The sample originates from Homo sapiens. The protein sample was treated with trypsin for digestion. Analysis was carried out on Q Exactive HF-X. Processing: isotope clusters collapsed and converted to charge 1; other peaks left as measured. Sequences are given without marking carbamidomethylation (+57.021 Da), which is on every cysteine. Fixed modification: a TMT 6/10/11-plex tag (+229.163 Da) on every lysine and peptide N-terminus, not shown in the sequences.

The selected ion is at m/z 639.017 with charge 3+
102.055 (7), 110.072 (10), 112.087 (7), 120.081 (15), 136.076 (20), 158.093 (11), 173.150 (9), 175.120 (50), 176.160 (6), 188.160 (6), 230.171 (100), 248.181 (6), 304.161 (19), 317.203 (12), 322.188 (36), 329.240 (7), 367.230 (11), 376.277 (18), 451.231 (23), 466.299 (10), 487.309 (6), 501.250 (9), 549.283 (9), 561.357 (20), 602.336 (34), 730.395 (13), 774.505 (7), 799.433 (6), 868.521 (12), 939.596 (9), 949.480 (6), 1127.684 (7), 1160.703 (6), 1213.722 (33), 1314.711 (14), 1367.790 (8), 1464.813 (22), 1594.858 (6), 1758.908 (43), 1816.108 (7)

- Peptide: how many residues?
  12 residues in total.

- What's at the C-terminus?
  Arginine, R.

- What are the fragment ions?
  102.055 [immonium E]; 112.087 [immonium R-NH3]; 120.081 [immonium F]; 136.076 [immonium Y]; 158.093 [y1-NH3]; 175.120 [y1]; 230.171 [intact tag]; 317.203 [b1]; 322.188 [y2]; 451.231 [y3]; 487.309 [b3]; 602.336 [b4]; 730.395 [b5]; 1464.813 [b9]

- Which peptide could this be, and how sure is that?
  SLGDQYVKDEFR - high

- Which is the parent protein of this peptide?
  Succinate dehydrogenase assembly factor 3, mitochondrial (SDHAF3, Q9NRP4), residues 29 to 40.

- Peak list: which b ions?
  b1, b3, b4, b5 and b9.

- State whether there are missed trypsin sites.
  1 (after K8).

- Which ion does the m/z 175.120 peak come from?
  The ion y1 gives the peak at m/z 175.120; it corresponds to the last residue (R), charge 1+.